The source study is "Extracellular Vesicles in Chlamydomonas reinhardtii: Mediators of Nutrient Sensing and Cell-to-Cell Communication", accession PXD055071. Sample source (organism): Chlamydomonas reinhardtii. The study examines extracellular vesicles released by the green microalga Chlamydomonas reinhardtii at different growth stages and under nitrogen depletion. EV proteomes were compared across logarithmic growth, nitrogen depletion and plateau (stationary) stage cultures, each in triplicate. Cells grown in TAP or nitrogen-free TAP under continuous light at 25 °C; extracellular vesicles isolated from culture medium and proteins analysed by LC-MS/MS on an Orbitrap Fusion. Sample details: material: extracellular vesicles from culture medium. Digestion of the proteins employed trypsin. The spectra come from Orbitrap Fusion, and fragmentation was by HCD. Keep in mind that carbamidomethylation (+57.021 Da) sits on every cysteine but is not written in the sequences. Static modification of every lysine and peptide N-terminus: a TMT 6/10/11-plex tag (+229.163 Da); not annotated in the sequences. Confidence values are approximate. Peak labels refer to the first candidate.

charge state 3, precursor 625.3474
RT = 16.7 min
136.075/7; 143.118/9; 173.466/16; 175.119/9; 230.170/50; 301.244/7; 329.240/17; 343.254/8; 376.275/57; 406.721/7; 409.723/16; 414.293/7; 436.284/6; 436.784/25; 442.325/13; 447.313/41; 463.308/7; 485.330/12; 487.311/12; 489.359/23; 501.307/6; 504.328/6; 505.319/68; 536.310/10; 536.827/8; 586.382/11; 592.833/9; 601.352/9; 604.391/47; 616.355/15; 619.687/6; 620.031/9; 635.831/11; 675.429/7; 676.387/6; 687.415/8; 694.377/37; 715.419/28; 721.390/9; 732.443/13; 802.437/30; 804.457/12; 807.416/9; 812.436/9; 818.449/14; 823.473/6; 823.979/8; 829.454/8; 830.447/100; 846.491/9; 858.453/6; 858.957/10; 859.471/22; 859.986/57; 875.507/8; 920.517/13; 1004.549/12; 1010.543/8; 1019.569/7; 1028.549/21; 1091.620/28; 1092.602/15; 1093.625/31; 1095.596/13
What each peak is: y1 +K = 376.275, y2 +E = 505.319, y3 +V = 604.391, y4 +Q = 732.443, y5 +N = 846.491, b1 +L = 343.254, b2 +A = 414.293, b3 +A = 485.330, b4 +T = 586.382, b5 +E = 715.419, b6 +D = 830.447, b8 +PT = 1028.549, y2-H2O = 487.311, y5-NH3 = 829.454, y9-H2O^2+ = 635.831, b6-H2O = 812.436, b8-H2O = 1010.543, whole tag = 230.170
Sequence: LAATEDPTNQVEK (99%)
PTMs: only the fixed ones
Elemental formula: C75[13C]8H138N18[15N]2O28
Precursor mass error: +0.3 ppm
Intensity explained: 42%
Bond coverage: 11 of 12
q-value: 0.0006
Neutral mass: 1873.020 Da
Termini: one end was not made by the enzyme